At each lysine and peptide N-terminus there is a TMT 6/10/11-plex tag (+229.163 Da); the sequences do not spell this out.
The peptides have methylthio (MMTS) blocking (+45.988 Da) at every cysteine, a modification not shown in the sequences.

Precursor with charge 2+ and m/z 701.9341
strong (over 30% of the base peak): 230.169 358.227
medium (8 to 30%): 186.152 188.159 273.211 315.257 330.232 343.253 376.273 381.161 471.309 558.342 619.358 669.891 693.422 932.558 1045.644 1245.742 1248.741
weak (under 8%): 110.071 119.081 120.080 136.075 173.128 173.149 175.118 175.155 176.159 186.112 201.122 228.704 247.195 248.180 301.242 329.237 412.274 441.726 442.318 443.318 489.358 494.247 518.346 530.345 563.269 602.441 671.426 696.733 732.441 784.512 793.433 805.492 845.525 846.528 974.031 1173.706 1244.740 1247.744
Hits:
#1 QISLLNEK 99%
Molecular formula: C57[13C]8H113N13[15N]2O18
Calculated monoisotopic mass: 1401.8597 Da
Precursor error: -4.3 ppm
Backbone bonds with an ion: 6 of 7
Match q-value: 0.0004
Observed mass: 1401.854 Da
Order not shown by the fragments: N6-E7
Annotation:
ion	m/z
cleaved tag	230.169
a1	330.232
b1	358.227
y1	376.273
a2	443.318
b2	471.309
a3	530.345
b3	558.342
y3	619.358
b4	671.426
precursor-NH3++	693.422
y4	732.441
b5	784.512
y5	845.525
y6	932.558
y7	1045.644

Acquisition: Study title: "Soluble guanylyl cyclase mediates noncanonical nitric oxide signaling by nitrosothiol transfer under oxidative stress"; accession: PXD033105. Species in the dataset: Mus musculus and Rattus norvegicus. Proteolysis: trypsin. The data come from Q Exactive HF.